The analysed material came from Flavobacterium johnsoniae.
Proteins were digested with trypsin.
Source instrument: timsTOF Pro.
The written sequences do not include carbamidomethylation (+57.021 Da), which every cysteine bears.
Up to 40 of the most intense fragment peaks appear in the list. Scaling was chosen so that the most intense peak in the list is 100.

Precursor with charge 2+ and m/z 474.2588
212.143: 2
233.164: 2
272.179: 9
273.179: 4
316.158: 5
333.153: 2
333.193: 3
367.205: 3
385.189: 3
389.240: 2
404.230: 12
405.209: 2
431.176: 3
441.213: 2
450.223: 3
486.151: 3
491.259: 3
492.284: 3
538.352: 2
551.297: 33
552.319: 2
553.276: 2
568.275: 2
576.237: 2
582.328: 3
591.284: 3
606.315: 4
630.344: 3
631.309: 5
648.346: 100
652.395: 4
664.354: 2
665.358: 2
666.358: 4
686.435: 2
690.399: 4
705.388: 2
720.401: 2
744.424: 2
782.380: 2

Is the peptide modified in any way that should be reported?
Modifications to report: none.

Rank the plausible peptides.
WIPFATGR [0.98]

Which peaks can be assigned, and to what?
333.193 = y3, 404.230 = y4, 551.297 = y5, 648.346 = y6, 316.158 = y3-NH3, 630.344 = y6-H2O, 631.309 = y6-NH3, 272.179 = a2

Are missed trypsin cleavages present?
Missed sites: 0.

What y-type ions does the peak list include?
y3, y4, y5 and y6.

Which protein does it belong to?
Cell wall assembly regulator SMI1 (SAMN05444388_102142, A0A1M5IK78), residues 279 to 286.